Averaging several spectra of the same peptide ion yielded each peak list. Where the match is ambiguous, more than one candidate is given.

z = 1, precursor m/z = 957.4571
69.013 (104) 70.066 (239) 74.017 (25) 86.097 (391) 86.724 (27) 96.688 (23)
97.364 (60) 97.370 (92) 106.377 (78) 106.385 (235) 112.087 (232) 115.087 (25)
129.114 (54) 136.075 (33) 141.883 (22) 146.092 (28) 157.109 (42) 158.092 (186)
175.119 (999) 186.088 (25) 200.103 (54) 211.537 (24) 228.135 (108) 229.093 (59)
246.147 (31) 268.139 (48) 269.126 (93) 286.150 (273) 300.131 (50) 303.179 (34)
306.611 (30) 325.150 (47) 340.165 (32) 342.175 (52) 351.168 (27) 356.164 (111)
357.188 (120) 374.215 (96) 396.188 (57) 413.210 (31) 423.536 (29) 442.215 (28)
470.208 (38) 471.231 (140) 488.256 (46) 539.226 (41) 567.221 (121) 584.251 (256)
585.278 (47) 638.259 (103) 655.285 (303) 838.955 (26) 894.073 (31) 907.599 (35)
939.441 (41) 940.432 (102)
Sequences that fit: {"Q[-17.0265]MLNNAQR": "near certain"}
Molecular formula: C38H64N14O13S
Explained intensity: 66%
Bonds covered: 5 of 7
Protein: D-tagatose-1,6-bisphosphate aldolase subunit GatY (gatY, P0C8J6)
Protein positions: 8-15
Fragment annotation:
y1 175.119
immonium L/I 86.097
b6 655.285
b5 584.251
immonium R-NH3 112.087
int. NA-CO 158.092
y4-NH3 471.231
b5-NH3 567.221
b3 356.164
int. LN 228.135
b6-NH3 638.259
p-NH3 940.432
y3 374.215
int. NN 229.093
immonium R 129.114
int. AQ 200.103
int. LNN 342.175
int. NNA 300.131
y5-NH3 585.278
y4 488.256
y1-H2O 157.109
p-H2O 939.441
b4 470.208
y2 303.179
int. LNNA 413.210
a4 442.215
int. NA 186.088

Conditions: Species sampled: Escherichia coli. How were the ions fragmented? By HCD.